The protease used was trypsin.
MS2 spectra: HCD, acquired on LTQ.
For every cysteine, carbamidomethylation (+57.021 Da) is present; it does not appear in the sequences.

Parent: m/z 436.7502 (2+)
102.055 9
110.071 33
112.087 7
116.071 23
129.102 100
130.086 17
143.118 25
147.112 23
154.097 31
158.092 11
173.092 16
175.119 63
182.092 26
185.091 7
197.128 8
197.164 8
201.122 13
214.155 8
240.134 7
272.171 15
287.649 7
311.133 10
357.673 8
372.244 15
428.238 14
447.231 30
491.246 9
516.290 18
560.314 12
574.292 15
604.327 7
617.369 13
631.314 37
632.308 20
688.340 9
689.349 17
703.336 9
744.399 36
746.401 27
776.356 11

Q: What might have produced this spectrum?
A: KLDNVGAR
Confidence: 0.95
Runners-up: KINVQDR, 0.05

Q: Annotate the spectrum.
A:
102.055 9 ?
110.071 33 ?
112.087 7 R-NH3 immonium
116.071 23 ?
129.102 100 ?
130.086 17 ?
143.118 25 ?
147.112 23 ?
154.097 31 ?
158.092 11 y1-NH3
173.092 16 ?
175.119 63 y1
182.092 26 ?
185.091 7 ?
197.128 8 ?
197.164 8 ?
201.122 13 ?
214.155 8 ?
240.134 7 ?
272.171 15 ?
287.649 7 ?
311.133 10 ?
357.673 8 ?
372.244 15 ?
428.238 14 precursor-NH3++
447.231 30 ?
491.246 9 ?
516.290 18 y5
560.314 12 ?
574.292 15 ?
604.327 7 ?
617.369 13 ?
631.314 37 y6
632.308 20 ?
688.340 9 ?
689.349 17 ?
703.336 9 ?
744.399 36 y7
746.401 27 ?
776.356 11 ?

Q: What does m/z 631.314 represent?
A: m/z 631.314 corresponds to y6, i.e. the last 6 residues (DNVGAR), charge 1+.

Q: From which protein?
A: Homoserine kinase (HSK, Q8L7R2), residues 356 to 363; it is shared, with other genes numbering 1.

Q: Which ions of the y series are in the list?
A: y1, y5, y6 and y7.

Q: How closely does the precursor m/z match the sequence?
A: m/z (calc) = 436.7511; error = -2.0 ppm.